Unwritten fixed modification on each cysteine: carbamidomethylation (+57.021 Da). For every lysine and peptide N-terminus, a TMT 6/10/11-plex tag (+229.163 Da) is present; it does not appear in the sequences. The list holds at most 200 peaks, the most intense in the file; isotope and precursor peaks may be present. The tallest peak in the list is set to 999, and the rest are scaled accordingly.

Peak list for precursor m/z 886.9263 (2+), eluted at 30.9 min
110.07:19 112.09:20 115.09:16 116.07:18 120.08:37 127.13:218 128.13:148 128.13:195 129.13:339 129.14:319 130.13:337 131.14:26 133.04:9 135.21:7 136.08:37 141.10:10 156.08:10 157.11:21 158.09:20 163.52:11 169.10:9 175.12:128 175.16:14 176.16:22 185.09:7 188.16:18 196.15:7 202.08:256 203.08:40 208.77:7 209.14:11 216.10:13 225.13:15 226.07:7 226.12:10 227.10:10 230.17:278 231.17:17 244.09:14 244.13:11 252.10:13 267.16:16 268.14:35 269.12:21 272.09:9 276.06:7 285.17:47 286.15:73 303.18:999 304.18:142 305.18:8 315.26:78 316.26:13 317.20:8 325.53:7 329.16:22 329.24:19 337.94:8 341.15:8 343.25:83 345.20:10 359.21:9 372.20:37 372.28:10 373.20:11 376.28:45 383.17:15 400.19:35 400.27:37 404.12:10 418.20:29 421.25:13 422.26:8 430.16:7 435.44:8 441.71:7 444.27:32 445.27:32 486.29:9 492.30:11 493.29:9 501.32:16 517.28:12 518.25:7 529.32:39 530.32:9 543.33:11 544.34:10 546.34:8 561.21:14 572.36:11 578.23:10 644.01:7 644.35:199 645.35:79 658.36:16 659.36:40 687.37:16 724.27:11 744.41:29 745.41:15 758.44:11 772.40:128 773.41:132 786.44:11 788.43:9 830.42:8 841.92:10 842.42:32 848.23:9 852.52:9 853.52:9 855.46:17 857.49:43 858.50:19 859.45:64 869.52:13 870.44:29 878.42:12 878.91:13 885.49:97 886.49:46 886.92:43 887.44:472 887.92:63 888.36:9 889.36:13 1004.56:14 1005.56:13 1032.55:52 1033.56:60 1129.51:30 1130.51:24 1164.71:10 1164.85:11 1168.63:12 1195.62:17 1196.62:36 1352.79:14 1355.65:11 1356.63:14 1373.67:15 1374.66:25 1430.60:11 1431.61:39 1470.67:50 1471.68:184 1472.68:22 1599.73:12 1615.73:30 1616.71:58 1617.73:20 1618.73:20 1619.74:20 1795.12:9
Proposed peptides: {"IGEDQIFYCN(deam)QR": "firm, 99%"}
Mods: deamidation on N10
Theoretical neutral mass: 1771.8402 Da
Explained intensity: 62%
Cleavages seen: 10 of 11
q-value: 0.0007
Residues the ladder does not order: I6-F7
Peak identities: 112.09 -> immonium R-NH3 | 120.08 -> immonium F | 127.13 -> tag reporter | 128.13 -> tag reporter | 128.13 -> tag reporter | 129.13 -> tag reporter | 129.14 -> tag reporter | 130.13 -> tag reporter | 131.14 -> tag reporter | 133.04 -> immonium C(cam) | 136.08 -> immonium Y | 157.11 -> y1-H2O | 158.09 -> y1-NH3 | 175.12 -> y1 | 216.10 -> int(DQ-CO) | 230.17 -> cleaved tag | 231.17 -> cleaved tag iso1 | 244.09 -> int(DQ) | 276.06 -> int(CN(deam)) | 285.17 -> y2-H2O | 286.15 -> y2-NH3 | 303.18 -> y2 | 304.18 -> y2 iso1 | 305.18 -> y2 iso2 | 315.26 -> a1 | 316.26 -> a1 iso1 | 343.25 -> b1 | 372.28 -> a2 | 400.19 -> y3-H2O | 400.27 -> b2 | 404.12 -> int(CN(deam)Q) | 418.20 -> y3 | 430.16 -> int(GEDQ) | 501.32 -> a3 | 529.32 -> b3 | 530.32 -> b3 iso1 | 561.21 -> y4-NH3 | 578.23 -> y4 | 644.35 -> b4 | 645.35 -> b4 iso1 | 724.27 -> y5-NH3 | 744.41 -> a5 | 745.41 -> a5 iso1 | 772.40 -> b5 | 878.42 -> p-NH3++ | 878.91 -> p-NH3++ iso1 | 1004.56 -> a7 | 1005.56 -> a7 iso1 | 1032.55 -> b7 | 1033.56 -> b7 iso1 | 1129.51 -> y8 | 1130.51 -> y8 iso1 | 1195.62 -> b8 | 1355.65 -> b9 | 1430.60 -> y11 | 1470.67 -> b10

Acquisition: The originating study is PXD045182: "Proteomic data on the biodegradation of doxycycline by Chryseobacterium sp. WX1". Sample source (organism): Chryseobacterium sp. P567. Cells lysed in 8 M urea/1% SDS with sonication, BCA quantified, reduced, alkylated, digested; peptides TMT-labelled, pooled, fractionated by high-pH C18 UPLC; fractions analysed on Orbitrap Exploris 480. Sample details: strain: WX1; material: cells; time: 24 h; medium: doxycycline degradation medium. Digestion was done with trypsin. Instrument: Orbitrap Exploris 480, HCD.